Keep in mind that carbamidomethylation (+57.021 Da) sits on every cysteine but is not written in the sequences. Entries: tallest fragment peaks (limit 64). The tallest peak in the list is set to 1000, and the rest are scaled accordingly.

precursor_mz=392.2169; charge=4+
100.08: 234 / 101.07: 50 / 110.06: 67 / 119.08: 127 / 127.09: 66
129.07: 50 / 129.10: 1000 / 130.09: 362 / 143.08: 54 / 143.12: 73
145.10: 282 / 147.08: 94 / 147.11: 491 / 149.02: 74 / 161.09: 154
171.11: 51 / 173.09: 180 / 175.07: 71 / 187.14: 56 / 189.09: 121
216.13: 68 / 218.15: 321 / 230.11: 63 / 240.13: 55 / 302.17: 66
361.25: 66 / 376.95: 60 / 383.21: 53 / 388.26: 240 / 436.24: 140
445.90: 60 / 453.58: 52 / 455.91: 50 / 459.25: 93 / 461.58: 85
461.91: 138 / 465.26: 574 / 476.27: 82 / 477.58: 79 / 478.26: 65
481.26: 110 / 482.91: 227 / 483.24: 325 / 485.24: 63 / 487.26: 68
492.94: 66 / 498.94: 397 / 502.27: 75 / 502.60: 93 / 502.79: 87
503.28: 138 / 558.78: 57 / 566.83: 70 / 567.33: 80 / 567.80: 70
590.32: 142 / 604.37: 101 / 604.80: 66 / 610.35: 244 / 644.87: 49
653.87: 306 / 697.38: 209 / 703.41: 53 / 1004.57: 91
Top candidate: ATSSSKGETLKDTIK
Est. probability: 0.99
Competing matches: -
Modifications: none | Elemental formula: C65H116N18O26 | Calculated mass: 1564.8308 Da | Mass error: +4.9 ppm | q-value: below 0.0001 | Order not shown by the fragments: G7-L10, T13-I14
Fragment ions: y1 = 147.11, y3 = 361.25, y4 = 476.27, y5 = 604.37, y9 = 1004.57, y9 2+ = 502.79, y10 2+ = 566.83, y11 2+ = 610.35, y12 2+ = 653.87, y12 3+ = 436.24, y13 2+ = 697.38, y13 3+ = 465.26, y14 3+ = 498.94, b2 = 173.09, y1-H2O = 129.10, y1-NH3 = 130.09, y4-NH3 = 459.25, y12-H2O 2+ = 644.87, a2 = 145.10, int SS-CO = 147.08, int TS-CO = 161.09, int SS = 175.07, int TS = 189.09, int SK = 216.13, y10 2+ M+1 = 567.33

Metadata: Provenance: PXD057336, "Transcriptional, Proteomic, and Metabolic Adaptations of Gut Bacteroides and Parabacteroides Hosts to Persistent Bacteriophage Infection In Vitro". Peptides were produced with trypsin as the protease. How were the spectra acquired? On Orbitrap Exploris 480, using HCD.